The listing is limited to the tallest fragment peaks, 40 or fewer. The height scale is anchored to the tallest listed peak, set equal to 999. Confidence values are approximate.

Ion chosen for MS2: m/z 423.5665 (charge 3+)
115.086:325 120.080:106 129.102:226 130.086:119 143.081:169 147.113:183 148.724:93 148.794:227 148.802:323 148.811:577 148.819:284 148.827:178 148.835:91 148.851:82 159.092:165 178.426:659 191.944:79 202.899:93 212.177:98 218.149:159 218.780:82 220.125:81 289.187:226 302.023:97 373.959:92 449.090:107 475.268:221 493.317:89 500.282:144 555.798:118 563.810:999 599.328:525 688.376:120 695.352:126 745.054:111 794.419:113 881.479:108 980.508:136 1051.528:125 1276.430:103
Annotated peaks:
| m/z | ion |
|---|---|
| 147.113 | y(1)+ |
| 218.149 | y(2)+ |
| 289.187 | y(3)+ |
| 475.268 | y(4)+ |
| 688.376 | y(7)+ |
| 563.810 | y(11)++ |
| 599.328 | y(12)++ |
| 143.081 | b(2)+ |
| 695.352 | b(8)+ |
| 794.419 | b(9)+ |
| 980.508 | b(10)+ |
| 1051.528 | b(11)+ |
| 129.102 | y(1)-H2O+ |
| 130.086 | y(1)-NH3+ |
| 115.086 | a(2)+ |
| 159.092 | immonium W |
Candidates:
#1 AAQRGPGGVWAAK (confidence 0.99)
Molecular formula: C56H89N19O15
Mass error: -0.7 ppm
Share of listed intensity explained: 49%
Bond coverage: 8 of 12
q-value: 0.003
From protein: Serum amyloid A-4 protein (SAA4, P35542)
Location: 62-74
Species: Homo sapiens
Precursor neutral mass: 1267.678 Da
Specificity: one end was not made by the enzyme

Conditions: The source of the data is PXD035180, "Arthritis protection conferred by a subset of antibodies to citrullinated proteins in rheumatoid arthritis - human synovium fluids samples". Biological source: Homo sapiens. Sample details: material: synovial fluid, immunoprecipitated; clinical group: rheumatoid arthritis. The enzyme used for digestion was trypsin. Instrument: Orbitrap Fusion Lumos, HCD.